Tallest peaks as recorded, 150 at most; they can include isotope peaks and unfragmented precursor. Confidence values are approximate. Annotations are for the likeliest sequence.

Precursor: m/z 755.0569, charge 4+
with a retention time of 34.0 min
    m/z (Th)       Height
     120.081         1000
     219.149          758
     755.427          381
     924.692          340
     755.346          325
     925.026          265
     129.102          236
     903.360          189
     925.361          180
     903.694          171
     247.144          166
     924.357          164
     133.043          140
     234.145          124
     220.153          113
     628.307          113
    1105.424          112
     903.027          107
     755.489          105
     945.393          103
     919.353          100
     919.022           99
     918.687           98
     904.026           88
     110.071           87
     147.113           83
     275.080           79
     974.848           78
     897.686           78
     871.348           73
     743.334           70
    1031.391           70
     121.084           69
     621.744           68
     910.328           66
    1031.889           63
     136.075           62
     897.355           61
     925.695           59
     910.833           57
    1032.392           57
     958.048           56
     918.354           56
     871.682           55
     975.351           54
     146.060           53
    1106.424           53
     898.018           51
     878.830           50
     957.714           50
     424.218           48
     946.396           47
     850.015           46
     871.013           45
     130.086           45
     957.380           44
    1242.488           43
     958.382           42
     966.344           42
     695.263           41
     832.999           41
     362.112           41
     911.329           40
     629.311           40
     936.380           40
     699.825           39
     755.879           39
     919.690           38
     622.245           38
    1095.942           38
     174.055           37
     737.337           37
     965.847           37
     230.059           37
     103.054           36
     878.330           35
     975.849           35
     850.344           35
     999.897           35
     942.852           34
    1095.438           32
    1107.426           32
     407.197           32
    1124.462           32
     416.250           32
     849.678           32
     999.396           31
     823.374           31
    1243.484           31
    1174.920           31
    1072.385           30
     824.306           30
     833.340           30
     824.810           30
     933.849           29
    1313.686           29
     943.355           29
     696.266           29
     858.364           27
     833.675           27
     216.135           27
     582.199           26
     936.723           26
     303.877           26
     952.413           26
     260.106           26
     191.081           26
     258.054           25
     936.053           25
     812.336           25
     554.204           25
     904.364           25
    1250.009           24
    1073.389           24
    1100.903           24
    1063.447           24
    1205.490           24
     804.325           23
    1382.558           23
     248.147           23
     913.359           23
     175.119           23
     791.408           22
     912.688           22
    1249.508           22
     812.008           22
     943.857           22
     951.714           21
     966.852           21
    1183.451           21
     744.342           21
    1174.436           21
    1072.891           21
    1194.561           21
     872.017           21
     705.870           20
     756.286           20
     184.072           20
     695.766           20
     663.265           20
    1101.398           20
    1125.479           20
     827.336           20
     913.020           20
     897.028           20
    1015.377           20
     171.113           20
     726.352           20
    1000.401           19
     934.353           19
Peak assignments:
110.07	imm. H
120.08	imm. F
121.08	imm. F+i
129.10	y1-18
130.09	y1-17
133.04	imm. C(cam)
136.08	imm. Y
147.11	y1
216.14	y2-18
219.15	a2
220.15	a2+i
234.15	y2
247.14	b2
248.15	b2+i
260.11	int VC(cam)
275.08	int C(cam)N
362.11	int C(cam)NS
424.22	y3
621.74	y10^2
622.25	y10^2+i
628.31	y5
629.31	y5+i
663.27	y11-64^2
695.26	y11^2
695.77	y11^2+i
696.27	y11^2+2i
743.33	y6
744.34	y6+i
824.31	y13^2
824.81	y13^2+i
833.00	y21^3
833.34	y21^3+i
833.68	y21^3+2i
858.36	y7
871.01	y22^3
871.35	y22^3+i
871.68	y22^3+2i
872.02	y22^3+3i
878.33	y15-64^2
878.83	y15-64^2+i
910.33	y15^2
910.83	y15^2+i
911.33	y15^2+2i
924.36	y23^3
924.69	y23^3+i
925.03	y23^3+2i
925.36	y23^3+3i
942.85	y16-64^2
943.36	y16-64^2+i
943.86	y16-64^2+2i
945.39	y8
946.40	y8+i
957.38	y24^3
957.71	y24^3+i
958.05	y24^3+2i
958.38	y24^3+3i
965.85	y16-18^2
966.34	y16-18^2+i
966.85	y16-18^2+2i
974.85	y16^2
975.35	y16^2+i
975.85	y16^2+2i
999.40	y17-64^2
999.90	y17-64^2+i
1000.40	y17-64^2+2i
1031.39	y17^2
1031.89	y17^2+i
1032.39	y17^2+2i
1063.45	y18-64^2
1095.44	y18^2
1095.94	y18^2+i
1105.42	y9
1106.42	y9+i
1107.43	y9+2i
1205.49	y20^2
1242.49	y10
1243.48	y10+i
Peptide: FVC(cam)NSGYKIEGDEEM(ox)HC(cam)SDDGFW(kyn)SK, probability 90%
Mods: carbamidomethylation on C3, oxidation on M15, carbamidomethylation on C17 and oxidation to kynurenine on W23 | Intensity explained: 65% | Protein match: Complement factor H (CFH, P08603) | Residues: 176-200 | Observed mass: 3016.198 Da

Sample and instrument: Sample organism: Homo sapiens. The sample: material: right atrium biopsy; clinical group: mitral valve regurgitation; fraction: 7. Proteins were cut into peptides with trypsin. Instrument used: Q Exactive. Fragmentation used: HCD.